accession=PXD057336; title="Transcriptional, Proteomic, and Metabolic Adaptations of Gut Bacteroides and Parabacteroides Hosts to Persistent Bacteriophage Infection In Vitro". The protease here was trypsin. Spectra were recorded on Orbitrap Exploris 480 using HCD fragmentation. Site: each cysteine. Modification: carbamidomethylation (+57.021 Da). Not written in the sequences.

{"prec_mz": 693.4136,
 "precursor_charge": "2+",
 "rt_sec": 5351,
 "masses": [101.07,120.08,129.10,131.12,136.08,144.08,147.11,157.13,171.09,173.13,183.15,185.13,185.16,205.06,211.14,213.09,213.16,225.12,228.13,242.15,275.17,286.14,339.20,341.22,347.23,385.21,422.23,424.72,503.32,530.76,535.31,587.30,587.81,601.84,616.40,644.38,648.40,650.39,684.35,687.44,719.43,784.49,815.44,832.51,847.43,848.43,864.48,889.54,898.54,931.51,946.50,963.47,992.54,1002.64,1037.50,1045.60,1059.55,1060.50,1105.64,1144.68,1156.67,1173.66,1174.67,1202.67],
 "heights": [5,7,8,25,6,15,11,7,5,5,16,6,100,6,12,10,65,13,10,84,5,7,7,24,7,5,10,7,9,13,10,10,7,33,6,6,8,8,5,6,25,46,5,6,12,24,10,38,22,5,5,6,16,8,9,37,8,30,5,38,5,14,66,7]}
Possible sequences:
1. LQVFNPALGVSLK - 0.99
Elemental formula: C65H108N16O17
Share of listed intensity explained: 31%
Stretches of unproven order: L1-Q2, G9-V10, S11-L12
Explained peaks:
immonium Q 101.07
immonium F 120.08
y1-H2O 129.10
y1 147.11
b2-NH3 225.12
b2 242.15
int. PALG 339.20
b3 341.22
y3 347.23
y5 503.32
y6 616.40
y7 687.44
y8 784.49
y9 898.54
y10 1045.60
y11 1144.68
Likely co-fragmented peptide: LAPLQDVGLGYIK (2+, m/z 693.91): b2 185.13, y6 650.39, y8 864.48, y9 992.54, y11 1202.67